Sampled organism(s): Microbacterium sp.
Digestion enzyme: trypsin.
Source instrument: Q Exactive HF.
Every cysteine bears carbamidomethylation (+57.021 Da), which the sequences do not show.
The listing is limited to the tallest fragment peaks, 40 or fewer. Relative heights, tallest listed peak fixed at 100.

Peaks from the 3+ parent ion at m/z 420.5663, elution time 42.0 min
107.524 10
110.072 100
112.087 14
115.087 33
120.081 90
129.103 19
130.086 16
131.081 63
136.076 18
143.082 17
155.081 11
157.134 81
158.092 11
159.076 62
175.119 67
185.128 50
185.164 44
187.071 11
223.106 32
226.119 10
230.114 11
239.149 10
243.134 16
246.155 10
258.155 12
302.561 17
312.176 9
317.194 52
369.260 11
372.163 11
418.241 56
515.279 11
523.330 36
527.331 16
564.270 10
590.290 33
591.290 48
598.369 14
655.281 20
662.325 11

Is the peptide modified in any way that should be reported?
No.

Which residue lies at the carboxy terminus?
That is arginine (R).

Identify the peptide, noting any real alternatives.
1) LVRPGFGDTAAR (99%)

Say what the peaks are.
175.119 y1 +R; 246.155 y2 +A; 317.194 y3 +A; 418.241 y4 +T; 590.290 y6 +GD; 369.260 b3 +LVR; 523.330 b5 +PG; 158.092 y1-NH3; 185.164 a2; 112.087 immonium R-NH3; 120.081 immonium F